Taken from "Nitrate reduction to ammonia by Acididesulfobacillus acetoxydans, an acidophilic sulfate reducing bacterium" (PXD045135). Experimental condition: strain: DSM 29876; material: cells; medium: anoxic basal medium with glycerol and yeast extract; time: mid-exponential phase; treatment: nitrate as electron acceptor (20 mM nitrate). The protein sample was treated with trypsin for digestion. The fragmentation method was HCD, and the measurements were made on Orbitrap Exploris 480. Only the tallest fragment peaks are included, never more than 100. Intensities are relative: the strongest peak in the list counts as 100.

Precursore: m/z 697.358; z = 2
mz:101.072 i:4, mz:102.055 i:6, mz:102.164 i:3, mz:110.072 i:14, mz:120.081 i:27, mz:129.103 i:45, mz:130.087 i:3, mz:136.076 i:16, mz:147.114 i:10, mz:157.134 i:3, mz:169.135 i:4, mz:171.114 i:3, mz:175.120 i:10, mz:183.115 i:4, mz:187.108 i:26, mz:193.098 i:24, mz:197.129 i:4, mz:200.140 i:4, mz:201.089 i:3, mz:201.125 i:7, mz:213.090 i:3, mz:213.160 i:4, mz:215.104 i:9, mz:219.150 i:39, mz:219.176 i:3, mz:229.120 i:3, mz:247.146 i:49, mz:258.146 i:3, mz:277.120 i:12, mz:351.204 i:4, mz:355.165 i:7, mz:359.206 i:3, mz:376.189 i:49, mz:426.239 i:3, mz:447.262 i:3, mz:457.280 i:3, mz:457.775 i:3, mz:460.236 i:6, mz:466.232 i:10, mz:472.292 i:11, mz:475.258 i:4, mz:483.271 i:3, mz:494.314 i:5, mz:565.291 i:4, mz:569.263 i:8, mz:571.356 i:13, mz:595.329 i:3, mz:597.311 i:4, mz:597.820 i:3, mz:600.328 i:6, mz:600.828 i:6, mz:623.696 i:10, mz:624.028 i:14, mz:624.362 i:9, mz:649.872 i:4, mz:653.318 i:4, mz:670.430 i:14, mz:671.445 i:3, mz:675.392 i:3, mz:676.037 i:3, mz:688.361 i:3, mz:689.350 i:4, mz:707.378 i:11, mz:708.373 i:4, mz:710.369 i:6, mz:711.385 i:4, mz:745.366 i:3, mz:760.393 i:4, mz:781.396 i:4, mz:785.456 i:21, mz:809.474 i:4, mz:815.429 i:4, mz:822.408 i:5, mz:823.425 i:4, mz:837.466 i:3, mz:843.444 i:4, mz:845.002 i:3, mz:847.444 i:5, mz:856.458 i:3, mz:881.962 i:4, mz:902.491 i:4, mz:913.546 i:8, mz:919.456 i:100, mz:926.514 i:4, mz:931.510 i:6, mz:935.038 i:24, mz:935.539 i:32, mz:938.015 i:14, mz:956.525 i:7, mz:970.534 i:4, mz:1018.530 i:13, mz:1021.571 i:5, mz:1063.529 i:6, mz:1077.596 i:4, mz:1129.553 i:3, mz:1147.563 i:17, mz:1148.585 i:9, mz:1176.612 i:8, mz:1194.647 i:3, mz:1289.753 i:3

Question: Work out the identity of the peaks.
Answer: 147.114: y(1)+ | 351.204: y(3)+ | 466.232: y(4)+ | 707.378: y(7)+ | 822.408: y(8)+ | 919.456: y(9)+ | 460.236: y(9)++ | 1018.530: y(10)+ | 1147.563: y(11)+ | 247.146: b(2)+ | 376.189: b(3)+ | 475.258: b(4)+ | 129.103: y(1)-H2O+ | 130.087: y(1)-NH3+ | 1129.553: y(11)-H2O+ | 219.150: a(2)+ | 447.262: a(4)+ | 688.361: prec-H2O++ | 355.165: PDAA internal | 569.263: PDAAVD internal | 102.055: E immonium | 120.081: F immonium

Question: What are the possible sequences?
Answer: VFEVPDAAVDGFK
Est. probability: 99%

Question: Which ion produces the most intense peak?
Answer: The peak at m/z 919.456 is the ion y(9)+, which here means the last 9 residues (PDAAVDGFK), charge 1+.